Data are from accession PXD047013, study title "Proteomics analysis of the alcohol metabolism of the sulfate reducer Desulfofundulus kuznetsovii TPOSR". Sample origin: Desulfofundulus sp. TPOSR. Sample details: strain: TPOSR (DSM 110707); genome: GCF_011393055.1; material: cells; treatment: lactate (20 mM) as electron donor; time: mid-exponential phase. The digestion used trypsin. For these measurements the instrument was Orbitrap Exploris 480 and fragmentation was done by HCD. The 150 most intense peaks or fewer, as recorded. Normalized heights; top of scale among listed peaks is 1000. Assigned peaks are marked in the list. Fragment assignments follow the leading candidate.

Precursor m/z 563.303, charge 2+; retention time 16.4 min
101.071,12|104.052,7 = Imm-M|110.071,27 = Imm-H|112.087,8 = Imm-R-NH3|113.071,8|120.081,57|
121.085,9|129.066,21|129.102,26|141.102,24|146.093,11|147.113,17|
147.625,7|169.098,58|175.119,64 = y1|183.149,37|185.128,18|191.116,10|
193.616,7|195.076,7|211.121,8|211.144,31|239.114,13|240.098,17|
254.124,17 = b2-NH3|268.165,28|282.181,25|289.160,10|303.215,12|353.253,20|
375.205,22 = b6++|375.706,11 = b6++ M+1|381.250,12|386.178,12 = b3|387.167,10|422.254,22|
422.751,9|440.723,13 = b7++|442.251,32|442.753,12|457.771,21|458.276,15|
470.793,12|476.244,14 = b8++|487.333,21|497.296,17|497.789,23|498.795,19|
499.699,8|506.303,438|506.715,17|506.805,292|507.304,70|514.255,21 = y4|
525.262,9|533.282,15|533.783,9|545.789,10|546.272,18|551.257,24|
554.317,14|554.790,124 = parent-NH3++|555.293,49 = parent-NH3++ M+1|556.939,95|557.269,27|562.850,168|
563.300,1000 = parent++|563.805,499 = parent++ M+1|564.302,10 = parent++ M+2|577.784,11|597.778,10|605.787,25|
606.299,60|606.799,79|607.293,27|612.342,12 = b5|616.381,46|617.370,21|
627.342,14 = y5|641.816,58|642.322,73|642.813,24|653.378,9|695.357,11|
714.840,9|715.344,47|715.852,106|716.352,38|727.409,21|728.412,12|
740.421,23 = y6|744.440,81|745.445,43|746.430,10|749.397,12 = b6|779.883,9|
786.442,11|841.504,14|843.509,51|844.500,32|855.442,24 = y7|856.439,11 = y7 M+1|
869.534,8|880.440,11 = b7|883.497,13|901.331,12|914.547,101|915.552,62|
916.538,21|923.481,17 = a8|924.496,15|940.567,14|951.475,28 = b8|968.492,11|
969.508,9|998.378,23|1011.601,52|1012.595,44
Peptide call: NRDLLHMAR
How sure: very strong
Modified residues: none | Monoisotopic mass: 1124.5873 Da | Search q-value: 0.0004